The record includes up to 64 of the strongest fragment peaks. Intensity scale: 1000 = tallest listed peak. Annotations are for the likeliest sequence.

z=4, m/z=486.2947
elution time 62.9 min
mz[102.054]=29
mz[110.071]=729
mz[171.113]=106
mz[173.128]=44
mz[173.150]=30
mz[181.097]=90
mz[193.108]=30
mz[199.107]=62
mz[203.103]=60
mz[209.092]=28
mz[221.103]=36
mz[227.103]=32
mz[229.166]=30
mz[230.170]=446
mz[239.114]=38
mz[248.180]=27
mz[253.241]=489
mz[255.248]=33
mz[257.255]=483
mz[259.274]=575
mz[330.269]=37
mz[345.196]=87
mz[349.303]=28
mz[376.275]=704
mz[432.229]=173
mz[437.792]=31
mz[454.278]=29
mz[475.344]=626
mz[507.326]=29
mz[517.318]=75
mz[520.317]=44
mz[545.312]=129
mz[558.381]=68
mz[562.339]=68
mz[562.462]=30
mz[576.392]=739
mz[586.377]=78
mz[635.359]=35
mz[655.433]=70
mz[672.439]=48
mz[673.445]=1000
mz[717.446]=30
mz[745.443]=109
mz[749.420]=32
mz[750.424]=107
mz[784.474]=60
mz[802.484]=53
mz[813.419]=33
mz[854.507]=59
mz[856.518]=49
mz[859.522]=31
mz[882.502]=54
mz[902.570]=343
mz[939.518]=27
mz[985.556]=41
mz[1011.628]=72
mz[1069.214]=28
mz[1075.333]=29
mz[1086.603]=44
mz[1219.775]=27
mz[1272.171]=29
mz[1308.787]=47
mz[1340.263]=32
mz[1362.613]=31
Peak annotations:
376.275 y_1 +K[+229.1629]
475.344 y_2 +V
576.392 y_3 +T
673.445 y_4 +P
802.484 y_5 +E
345.196 b_1 +[+229.1629]-D
432.229 b_2 +S
545.312 b_3 +L
902.570 b_4 +K[+229.1629]
520.317 b_5++ +H
635.359 b_7++ +TE
558.381 y_3-H2O
655.433 y_4-H2O
784.474 y_5-H2O
517.318 a_3
171.113 int. PT-CO
181.097 int. PT-H2O
199.107 int. PT
209.092 int. EP-H2O
221.103 int. HT-H2O
227.103 int. EP
239.114 int. HT
102.054 imm(E)
110.071 imm(H)
230.170 intact tag
Peptide: [+229.1629]-DSLK[+229.1629]HTEPTVK[+229.1629]
Assignment confidence: very strong, 99%
Explained intensity: 65% | Neutral mass: 1941.150 Da

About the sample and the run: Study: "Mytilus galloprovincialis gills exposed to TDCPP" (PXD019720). Derived from Mytilus galloprovincialis. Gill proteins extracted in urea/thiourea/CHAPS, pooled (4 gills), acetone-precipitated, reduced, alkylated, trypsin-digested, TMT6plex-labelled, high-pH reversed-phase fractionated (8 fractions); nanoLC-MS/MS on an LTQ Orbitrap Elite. Sample conditions: run type: fraction series; material: gills; mixed conditions: control, solvent control (acetone) and TDCPP 10 µg/L at 7 and 28 days; extract: high pH reversed-phase peptide fraction; fraction: fraction 7. Enzymatic digestion was performed using trypsin. Instrument | LTQ Orbitrap Elite.